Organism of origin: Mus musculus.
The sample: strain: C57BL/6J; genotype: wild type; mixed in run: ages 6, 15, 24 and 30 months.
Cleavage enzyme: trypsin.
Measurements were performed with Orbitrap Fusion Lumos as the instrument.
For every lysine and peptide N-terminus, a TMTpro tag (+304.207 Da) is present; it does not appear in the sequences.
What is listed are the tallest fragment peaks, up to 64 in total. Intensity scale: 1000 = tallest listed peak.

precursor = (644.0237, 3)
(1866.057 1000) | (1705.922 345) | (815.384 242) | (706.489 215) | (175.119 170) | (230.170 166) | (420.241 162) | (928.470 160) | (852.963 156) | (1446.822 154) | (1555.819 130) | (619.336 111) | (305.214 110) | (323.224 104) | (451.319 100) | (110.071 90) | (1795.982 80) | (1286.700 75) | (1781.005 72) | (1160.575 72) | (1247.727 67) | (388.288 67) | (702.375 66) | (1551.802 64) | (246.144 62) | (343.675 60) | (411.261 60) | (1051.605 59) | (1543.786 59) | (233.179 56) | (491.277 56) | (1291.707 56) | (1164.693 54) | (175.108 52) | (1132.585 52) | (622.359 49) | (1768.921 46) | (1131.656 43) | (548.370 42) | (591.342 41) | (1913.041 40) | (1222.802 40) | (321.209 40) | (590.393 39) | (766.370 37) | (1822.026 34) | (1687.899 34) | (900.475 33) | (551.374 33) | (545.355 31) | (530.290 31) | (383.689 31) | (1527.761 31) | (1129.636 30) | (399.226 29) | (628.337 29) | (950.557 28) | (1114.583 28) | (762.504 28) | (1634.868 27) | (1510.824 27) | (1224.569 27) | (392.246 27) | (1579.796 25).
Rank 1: DAQM[Oxidation]LTEDVKR, firm
Modifications: oxidation on M4
Molecular formula: C69[13C]14H142N18[15N]4O27S
Monoisotopic mass: 1929.0487 Da
Precursor error: +0.3 ppm
Intensity explained: 28%
Explained peaks: 706.489 -> y3, 175.119 -> y1, 420.241 -> b1, 1446.822 -> y10-CH4SO, 619.336 -> b3, 305.214 -> intact tag, 1160.575 -> b8-CH4SO, 1247.727 -> y8-CH4SO, 702.375 -> b4-CH4SO, 411.261 -> y4²⁺, 1051.605 -> y6, 491.277 -> b2, 1164.693 -> y7, 591.342 -> a3, 590.393 -> y2-NH3, 766.370 -> b4, 950.557 -> y5, 1510.824 -> y10, 1224.569 -> b8, 392.246 -> a1